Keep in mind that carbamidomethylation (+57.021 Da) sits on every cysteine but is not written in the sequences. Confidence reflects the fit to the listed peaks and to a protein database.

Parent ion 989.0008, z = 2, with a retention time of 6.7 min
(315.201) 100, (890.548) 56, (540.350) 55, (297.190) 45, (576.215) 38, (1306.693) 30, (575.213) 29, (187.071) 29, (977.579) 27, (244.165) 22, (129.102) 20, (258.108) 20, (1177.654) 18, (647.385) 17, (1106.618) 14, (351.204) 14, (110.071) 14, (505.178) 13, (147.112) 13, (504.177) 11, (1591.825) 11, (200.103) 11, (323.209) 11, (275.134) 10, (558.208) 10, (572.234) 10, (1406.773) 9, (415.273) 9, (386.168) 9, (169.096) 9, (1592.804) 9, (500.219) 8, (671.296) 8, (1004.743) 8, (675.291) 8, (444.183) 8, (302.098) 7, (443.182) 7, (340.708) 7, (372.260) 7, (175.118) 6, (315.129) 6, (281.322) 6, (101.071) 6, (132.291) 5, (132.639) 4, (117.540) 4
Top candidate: DAAQGEVEAESPGPVPAKPK
ID confidence: almost certain
PTMs: none
Theoretical neutral mass: 1975.9851 Da
Explained intensity: 56%
Bond coverage: 14 of 19
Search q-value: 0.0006
Observed mass: 1975.987 Da
Fragment ions: y1 (147.112), y2 (244.165), y3 (372.260), y5 (540.350), y9 (890.548), y10 (977.579), y11 (1106.618), y12 (1177.654), y13 (1306.693), y16 (1591.825), b2 (187.071), b3 (258.108), b4 (386.168), b5 (443.182), b6 (572.234), b7 (671.296), y1-H2O (129.102), internal PA (169.096), internal AQ (200.103), internal PAK (297.190), internal QGE (315.129), internal PGPV (351.204), immonium Q (101.071)

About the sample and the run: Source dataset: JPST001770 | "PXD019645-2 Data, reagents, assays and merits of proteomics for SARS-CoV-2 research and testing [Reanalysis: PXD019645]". Digestion enzyme: trypsin. Spectra were acquired on Orbitrap Fusion Lumos.